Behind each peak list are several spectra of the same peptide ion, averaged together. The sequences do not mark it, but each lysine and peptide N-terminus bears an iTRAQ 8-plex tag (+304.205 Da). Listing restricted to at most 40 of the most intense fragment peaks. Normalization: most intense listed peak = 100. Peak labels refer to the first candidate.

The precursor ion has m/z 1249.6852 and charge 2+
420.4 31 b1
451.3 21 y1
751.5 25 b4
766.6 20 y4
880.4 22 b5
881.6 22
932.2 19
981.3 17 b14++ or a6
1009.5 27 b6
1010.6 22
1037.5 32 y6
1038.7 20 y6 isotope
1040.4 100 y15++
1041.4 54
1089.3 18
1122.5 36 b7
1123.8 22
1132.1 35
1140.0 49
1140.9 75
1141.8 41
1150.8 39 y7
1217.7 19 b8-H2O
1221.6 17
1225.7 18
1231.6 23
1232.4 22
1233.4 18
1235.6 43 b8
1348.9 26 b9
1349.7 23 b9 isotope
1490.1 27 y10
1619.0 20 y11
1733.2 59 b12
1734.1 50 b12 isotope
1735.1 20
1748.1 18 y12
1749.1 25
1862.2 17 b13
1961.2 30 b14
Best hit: DMAEEELIILRDEVSK, probability 0.99
Modified residues: only the fixed ones | Formula: C94[13C]14H184N26[15N]2O36S | Share of listed intensity explained: 59% | Order not shown by the fragments: M2-E4, R11-D12

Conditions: The specimen is from Arabidopsis thaliana. Fragmentation mode: CID. MS2 resolution: low (0.5 m/z tolerance).